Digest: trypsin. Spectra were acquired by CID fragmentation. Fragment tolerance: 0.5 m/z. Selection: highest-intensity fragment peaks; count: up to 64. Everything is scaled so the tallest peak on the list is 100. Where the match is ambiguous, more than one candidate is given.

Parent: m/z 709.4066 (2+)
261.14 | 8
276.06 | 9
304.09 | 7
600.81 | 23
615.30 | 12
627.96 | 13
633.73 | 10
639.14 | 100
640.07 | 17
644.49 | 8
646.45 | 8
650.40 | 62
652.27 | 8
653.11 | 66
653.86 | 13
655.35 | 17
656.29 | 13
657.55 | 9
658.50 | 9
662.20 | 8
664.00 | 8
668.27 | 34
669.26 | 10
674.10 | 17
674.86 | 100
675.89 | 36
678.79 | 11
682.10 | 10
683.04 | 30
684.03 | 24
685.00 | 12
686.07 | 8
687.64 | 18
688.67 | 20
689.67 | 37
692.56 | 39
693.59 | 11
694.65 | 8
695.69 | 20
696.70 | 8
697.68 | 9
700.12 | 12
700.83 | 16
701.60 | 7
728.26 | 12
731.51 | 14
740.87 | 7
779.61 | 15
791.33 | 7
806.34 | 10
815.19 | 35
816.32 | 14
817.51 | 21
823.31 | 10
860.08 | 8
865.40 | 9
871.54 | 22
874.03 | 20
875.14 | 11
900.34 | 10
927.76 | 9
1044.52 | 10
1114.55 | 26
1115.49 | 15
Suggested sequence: (+57.02)-FVTGDIIQIINK - 0.30; IFPRSC(+57.02)VALARK - 0.20
The evidence is split between these peptides.
Neutral mass: 1416.799 Da
Fragment matches, assuming the first:
y10 1114.55
y10+i 1115.49
y5 615.30
b9 1044.52
a2 276.06
y2 261.14
a6 662.20
b2 304.09